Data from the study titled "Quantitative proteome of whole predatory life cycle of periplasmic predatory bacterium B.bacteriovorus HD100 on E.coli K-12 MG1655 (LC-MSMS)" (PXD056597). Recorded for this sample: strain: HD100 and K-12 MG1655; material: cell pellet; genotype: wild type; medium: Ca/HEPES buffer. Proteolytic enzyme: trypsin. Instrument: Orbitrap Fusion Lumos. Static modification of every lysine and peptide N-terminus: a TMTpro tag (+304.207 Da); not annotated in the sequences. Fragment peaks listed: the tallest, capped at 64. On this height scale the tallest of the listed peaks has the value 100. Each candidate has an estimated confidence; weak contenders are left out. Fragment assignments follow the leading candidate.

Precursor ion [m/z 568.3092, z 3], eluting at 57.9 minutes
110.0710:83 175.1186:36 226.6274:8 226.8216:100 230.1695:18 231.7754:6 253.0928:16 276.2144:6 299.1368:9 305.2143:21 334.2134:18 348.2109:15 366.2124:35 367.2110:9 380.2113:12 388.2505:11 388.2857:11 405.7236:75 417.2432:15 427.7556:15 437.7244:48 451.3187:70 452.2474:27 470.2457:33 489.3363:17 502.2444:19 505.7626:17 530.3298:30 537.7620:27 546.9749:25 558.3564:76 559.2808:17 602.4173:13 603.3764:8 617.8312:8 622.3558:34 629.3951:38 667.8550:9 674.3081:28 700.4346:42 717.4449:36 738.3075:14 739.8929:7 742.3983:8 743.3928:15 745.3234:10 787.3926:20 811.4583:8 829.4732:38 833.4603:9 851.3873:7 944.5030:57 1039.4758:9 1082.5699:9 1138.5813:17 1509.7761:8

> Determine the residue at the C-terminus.
Arginine, written R.

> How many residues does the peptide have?
It has 12 residues.

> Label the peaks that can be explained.
y1	175.1186
y3	417.2432
y4	530.3298
y5	629.3951
y6	700.4346
y7	829.4732
y8	944.5030
y10	1138.5813
b1	452.2474
b3	622.3558
b4^2+	380.2113
b5^2+	437.7244
b6^2+	502.2444
b7^2+	537.7620
y7-H2O	811.4583
y11-NH3^2+	617.8312
b3-CH4SO	558.3564
p-CH4SO^3+	546.9749
imm. H	110.0710
whole tag	305.2143

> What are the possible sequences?
M[Oxidation]LGHDEAVLLER
Reliability: 0.99

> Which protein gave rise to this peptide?
Protein containing CheY-like receiver (Bd2469, Q6MKD1), residues 117 to 128.

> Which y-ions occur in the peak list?
y1, y3, y4, y5, y6, y7, y8 and y10.

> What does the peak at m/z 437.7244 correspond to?
That peak, m/z 437.7244, is b5^2+: the first 5 residues (MLGHD), charge 2+.

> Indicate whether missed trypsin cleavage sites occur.
No site was missed.